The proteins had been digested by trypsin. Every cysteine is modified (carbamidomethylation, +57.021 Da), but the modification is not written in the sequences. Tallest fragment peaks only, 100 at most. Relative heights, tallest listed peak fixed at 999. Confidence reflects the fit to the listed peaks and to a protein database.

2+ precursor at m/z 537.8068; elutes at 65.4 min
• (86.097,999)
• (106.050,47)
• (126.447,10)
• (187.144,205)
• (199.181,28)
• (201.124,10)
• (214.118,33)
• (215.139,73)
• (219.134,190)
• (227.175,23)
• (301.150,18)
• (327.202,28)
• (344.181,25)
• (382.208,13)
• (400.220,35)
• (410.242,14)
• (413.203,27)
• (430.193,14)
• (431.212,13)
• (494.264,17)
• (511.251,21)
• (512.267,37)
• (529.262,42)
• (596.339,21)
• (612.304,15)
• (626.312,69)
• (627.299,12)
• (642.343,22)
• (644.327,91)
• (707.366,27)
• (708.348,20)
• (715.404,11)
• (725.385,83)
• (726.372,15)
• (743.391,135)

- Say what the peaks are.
  Imm-L/I 86.10
y1 106.05
a2 187.14
internal II-CO 199.18
y2-H2O 201.12
internal VN 214.12
b2 215.14
y2 219.13
internal II 227.18
internal SVN 301.15
internal NVI 327.20
b3 344.18
internal SVNV 400.22
b4-H2O 413.20
internal ESVN 430.19
b4 431.21
b5-H2O 512.27
b6-H2O 626.31
b6-NH3 627.30
b6 644.33
b7-H2O 725.39
b7-NH3 726.37
b7 743.39

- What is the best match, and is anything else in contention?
  TIESVNVIIS [secure]